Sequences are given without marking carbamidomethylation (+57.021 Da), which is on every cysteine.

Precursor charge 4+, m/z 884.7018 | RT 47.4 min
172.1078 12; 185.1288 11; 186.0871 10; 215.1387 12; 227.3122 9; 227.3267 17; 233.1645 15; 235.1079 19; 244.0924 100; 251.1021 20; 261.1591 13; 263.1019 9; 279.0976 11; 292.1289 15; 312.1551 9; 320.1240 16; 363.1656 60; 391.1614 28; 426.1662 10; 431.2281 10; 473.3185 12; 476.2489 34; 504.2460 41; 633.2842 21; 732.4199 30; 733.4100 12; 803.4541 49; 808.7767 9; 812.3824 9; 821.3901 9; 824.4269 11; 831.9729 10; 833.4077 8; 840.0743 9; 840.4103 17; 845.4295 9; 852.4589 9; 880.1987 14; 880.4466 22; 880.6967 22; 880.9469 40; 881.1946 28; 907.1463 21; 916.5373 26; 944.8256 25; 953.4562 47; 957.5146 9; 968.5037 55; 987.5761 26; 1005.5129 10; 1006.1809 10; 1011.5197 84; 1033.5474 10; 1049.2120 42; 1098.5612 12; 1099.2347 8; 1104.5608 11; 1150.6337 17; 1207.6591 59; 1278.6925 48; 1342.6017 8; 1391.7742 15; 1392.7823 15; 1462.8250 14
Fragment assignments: 185.1288 (internal-AI) | 186.0871 (internal-AN) | 233.1645 (internal-FL-CO) | 235.1079 (internal-YA) | 244.0924 (b3) | 251.1021 (internal-SY) | 261.1591 (internal-FL) | 263.1019 (internal-DF) | 292.1289 (internal-AGY) | 320.1240 (internal-GDF) | 363.1656 (a4) | 391.1614 (b4) | 473.3185 (y4) | 476.2489 (a5) | 504.2460 (b5) | 633.2842 (b6) | 732.4199 (y6) | 803.4541 (y7) | 808.7767 (y22 3+) | 812.3824 (b14 2+) | 831.9729 (y16 2+) | 852.4589 (y23 3+) | 880.1987 (p-H2O 4+) | 880.4466 (p-NH3 4+) | 880.6967 (p-NH3 4+ 13C) | 880.9469 (p-NH3 4+ 13C2) | 881.1946 (p-NH3 4+ 13C3) | 916.5373 (y8) | 944.8256 (y25 3+) | 968.5037 (y26 3+) | 987.5761 (y9) | 1011.5197 (y27 3+) | 1049.2120 (y28 3+) | 1150.6337 (y10) | 1207.6591 (y11) | 1278.6925 (y12) | 1391.7742 (y13) | 1392.7823 (y13 13C) | 1462.8250 (y14)
Peptide: AGDFLEANYMNLQRSYTVAIAGYALAQMGRLK
Confidence: 99%
Calculated monoisotopic mass: 3534.7752 Da; Precursor error: +0.8 ppm; Neutral mass: 3534.778 Da; Order taken from the database: A1-D3, N8-Y9, N11-R14, S15-Y16, T17-V18, Q27-M28, G29-K32

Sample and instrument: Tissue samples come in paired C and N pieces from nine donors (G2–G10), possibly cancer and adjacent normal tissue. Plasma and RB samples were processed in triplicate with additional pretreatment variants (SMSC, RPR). The sample was digested using trypsin. How were the ions fragmented? By HCD.